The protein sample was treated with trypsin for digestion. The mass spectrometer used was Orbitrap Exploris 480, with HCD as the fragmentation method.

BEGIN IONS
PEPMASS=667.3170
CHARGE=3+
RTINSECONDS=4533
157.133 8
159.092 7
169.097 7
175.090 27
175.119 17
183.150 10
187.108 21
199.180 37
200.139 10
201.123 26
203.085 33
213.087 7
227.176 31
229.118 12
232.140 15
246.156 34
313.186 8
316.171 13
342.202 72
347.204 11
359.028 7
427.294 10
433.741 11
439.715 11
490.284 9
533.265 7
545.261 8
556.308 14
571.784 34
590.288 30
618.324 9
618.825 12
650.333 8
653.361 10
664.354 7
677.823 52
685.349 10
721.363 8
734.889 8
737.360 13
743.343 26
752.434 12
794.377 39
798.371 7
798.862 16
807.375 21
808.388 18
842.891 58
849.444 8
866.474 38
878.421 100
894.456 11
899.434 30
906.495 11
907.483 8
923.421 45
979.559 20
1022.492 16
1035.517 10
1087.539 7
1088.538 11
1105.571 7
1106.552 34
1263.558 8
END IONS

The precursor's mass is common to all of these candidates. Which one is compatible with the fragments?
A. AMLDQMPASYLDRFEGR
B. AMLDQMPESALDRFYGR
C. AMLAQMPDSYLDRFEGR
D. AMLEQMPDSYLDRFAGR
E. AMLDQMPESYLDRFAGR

It's C: AMLAQMPDSYLDRFEGR.

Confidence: firm, 99%
Assigned peaks: y1 at 175.119, y2 at 232.140, y5 at 664.354, y9^2 at 571.784, y11^2 at 677.823, y13^2 at 807.375, y14^2 at 842.891, y15^2 at 899.434, b2 at 203.085, b3 at 316.171, y13-H2O^2 at 798.371, y13-NH3^2 at 798.862, a2 at 175.090, LAQ internal at 313.186
Looks chimeric with: KNVVDPVNIVEGFGADTAR (3+, m/z 667.68): y2 at 246.156, y3 at 347.204, y5 at 533.265, b5 at 556.308, y6 at 590.288, b6 at 653.361, y7 at 737.360, b7 at 752.434, y8 at 794.377, b8 at 866.474, y9 at 923.421, b9 at 979.559, y10 at 1022.492